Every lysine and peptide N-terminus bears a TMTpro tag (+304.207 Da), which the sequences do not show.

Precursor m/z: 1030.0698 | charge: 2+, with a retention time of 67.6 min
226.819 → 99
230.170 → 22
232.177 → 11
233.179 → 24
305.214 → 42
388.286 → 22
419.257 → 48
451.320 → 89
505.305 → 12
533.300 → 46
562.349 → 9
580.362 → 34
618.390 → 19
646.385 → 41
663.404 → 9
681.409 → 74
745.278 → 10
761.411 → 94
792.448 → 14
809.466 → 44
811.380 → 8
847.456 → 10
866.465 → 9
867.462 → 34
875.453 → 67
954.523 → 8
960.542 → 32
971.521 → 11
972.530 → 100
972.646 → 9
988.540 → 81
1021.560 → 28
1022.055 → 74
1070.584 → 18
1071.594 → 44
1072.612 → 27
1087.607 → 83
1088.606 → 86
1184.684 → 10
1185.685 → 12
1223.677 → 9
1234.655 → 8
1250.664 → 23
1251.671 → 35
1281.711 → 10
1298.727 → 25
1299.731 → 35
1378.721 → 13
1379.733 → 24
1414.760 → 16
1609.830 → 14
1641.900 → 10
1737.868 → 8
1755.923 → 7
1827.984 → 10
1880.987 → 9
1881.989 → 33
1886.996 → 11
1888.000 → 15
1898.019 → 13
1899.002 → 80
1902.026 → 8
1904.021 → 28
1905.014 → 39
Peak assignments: 305.214 (tag ion) | 419.257 (b1) | 451.320 (y1) | 505.305 (a2) | 533.300 (b2) | 562.349 (y2-H2O) | 580.362 (y2) | 618.390 (a3) | 646.385 (b3) | 663.404 (y3-H2O) | 681.409 (y3) | 761.411 (b4) | 792.448 (y4-NH3) | 809.466 (y4) | 847.456 (a5) | 875.453 (b5) | 954.523 (y5-H2O) | 960.542 (a6) | 972.530 (y5) | 988.540 (b6) | 1021.560 (precursor-NH3(2+)) | 1070.584 (b7-NH3) | 1071.594 (y6) | 1087.607 (b7) | 1088.606 (b7 M+1) | 1184.684 (y7) | 1185.685 (y7 M+1) | 1250.664 (b8) | 1251.671 (b8 M+1) | 1281.711 (y8-NH3) | 1298.727 (y8) | 1299.731 (y8 M+1) | 1378.721 (b9)
Best candidate: NNLDNLVYQTEK
Estimated confidence: 0.99
Chemical formula: C78[13C]14H149N19[15N]4O29
Cleavages seen: 11 of 11
From protein: Chaperone protein DnaK (dnaK, Q6MNF8)
Position in protein: 529-540

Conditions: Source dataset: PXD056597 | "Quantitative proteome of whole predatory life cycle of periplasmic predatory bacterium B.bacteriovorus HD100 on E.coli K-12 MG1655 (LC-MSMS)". Organism(s): Bdellovibrio bacteriovorus HD100. Recorded for this sample: strain: HD100 and K-12 MG1655; material: cell pellet; genotype: wild type; medium: Ca/HEPES buffer. The enzyme used for digestion was trypsin. Measured on Orbitrap Fusion Lumos.